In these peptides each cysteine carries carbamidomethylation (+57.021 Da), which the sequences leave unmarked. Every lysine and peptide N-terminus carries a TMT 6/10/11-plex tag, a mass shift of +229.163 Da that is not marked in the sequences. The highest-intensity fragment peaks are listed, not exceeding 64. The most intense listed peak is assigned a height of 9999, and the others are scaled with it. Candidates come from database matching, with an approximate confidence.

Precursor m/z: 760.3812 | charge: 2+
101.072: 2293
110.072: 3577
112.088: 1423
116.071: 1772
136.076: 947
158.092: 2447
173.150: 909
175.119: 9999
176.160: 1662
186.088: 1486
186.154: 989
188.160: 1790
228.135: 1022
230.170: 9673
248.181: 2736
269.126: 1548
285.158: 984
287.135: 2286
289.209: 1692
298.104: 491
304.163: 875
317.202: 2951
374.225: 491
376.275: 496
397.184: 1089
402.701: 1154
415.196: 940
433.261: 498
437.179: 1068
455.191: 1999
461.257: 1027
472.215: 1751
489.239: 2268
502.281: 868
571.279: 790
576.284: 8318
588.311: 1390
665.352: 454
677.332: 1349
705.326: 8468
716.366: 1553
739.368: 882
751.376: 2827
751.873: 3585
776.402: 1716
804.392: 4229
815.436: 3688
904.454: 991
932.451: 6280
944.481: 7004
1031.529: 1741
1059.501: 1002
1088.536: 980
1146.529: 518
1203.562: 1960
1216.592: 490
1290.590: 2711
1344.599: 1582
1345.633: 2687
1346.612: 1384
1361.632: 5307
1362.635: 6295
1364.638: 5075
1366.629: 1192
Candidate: SGSDEVQVGQER 0.99
Modified residues: only the fixed ones
Molecular formula: C58[13C]4H103N18[15N]O25
Calculated monoisotopic mass: 1518.7477 Da
Precursor mass error: +0.1 ppm
Intensity explained: 69%
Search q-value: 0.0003
From protein: Complement C3 (C3, A0ABI8ASK7)
Location: 1649-1660
Organism: Felis catus
Order not shown by the fragments: none
Peaks accounted for: y1 at 175.119, y2 at 304.163, y4 at 489.239, y5 at 588.311, y6 at 716.366, y7 at 815.436, y8 at 944.481, y9 at 1059.501, y10 at 1146.529, y11 at 1203.562, b1 at 317.202, b2 at 374.225, b3 at 461.257, b4 at 576.284, b5 at 705.326, b6 at 804.392, b7 at 932.451, b8 at 1031.529, b9 at 1088.536, b10 at 1216.592, b11 at 1345.633, y1-NH3 at 158.092, y2-NH3 at 287.135, y3-NH3 at 415.196, y4-NH3 at 472.215, y5-NH3 at 571.279, a1 at 289.209, a3 at 433.261, a5 at 677.332, a6 at 776.402, a7 at 904.454, p-H2O^2 at 751.376, p-NH3^2 at 751.873, GQ internal at 186.088, VQ internal at 228.135, QVG internal at 285.158, immonium Q at 101.072, immonium R-NH3 at 112.088, intact tag at 230.170

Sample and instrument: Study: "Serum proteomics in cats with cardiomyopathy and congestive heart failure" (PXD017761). Material from Felis catus was analysed. The sample: material: serum. Proteolysis was carried out with trypsin. These spectra were measured on Q Exactive.